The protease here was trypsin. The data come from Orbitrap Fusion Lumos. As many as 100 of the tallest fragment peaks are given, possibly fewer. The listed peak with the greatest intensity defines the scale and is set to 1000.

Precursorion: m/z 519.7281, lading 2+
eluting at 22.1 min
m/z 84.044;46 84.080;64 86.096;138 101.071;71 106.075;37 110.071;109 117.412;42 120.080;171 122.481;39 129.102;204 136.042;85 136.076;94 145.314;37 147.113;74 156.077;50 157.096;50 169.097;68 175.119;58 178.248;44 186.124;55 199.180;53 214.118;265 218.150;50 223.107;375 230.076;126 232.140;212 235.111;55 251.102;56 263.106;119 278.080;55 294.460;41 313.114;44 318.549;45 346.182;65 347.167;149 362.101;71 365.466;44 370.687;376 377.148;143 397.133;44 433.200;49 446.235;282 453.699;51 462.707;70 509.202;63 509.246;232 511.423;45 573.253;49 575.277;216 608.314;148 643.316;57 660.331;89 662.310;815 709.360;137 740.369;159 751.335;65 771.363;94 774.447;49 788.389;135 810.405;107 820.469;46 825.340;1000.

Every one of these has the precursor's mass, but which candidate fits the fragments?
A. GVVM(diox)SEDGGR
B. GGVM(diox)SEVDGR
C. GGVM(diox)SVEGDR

B, namely GGVM(diox)SEVDGR. b and y ions matched in the spectrum: 3 for A, 10 for B and 8 for C.

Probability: 0.90
Fragment matches:
825.340 y7
662.310 y6
446.235 y4
214.118 b3
575.277 y5
232.140 y2
129.102 internal GV-CO
347.167 y3
377.148 b4
263.106 internal VM(diox)
462.707 y8^2+
175.119 y1
186.124 a3
235.111 internal VM(diox)-CO
453.699 y8-H2O^2+
157.096 internal GV
84.044 Imm-E-H2O